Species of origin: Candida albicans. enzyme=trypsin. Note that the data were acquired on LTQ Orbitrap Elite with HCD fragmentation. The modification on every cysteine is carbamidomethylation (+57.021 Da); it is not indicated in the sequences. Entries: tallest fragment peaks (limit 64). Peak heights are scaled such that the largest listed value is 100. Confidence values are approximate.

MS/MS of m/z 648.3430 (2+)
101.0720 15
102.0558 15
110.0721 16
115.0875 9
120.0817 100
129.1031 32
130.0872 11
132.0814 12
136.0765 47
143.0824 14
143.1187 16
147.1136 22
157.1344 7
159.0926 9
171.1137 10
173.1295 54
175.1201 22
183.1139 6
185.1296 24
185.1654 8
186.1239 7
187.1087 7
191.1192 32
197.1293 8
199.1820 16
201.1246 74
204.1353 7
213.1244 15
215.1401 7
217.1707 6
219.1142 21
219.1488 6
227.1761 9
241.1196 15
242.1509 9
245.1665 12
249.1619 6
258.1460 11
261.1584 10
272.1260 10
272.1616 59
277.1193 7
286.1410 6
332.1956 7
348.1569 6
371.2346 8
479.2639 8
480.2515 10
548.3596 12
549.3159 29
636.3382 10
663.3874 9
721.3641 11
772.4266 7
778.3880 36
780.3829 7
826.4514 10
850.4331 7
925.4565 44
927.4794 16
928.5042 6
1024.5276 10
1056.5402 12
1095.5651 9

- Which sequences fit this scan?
  - SIAVFGGN(deam)GFLGR | 0.98

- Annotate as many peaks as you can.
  {"F immonium": 120.0817, "int(AV-CO)": 143.1187, "int(IA-CO)": 157.1344, "int(AV)": 171.1137, "a2": 173.1295, "y1": 175.1201, "b2-H2O": 183.1139, "int(IA)": 185.1296, "b2": 201.1246, "b3": 272.1616, "b4": 371.2346, "y5": 549.3159, "y7": 721.3641, "y8": 778.3880, "y9": 925.4565, "y10": 1024.5276, "y11": 1095.5651}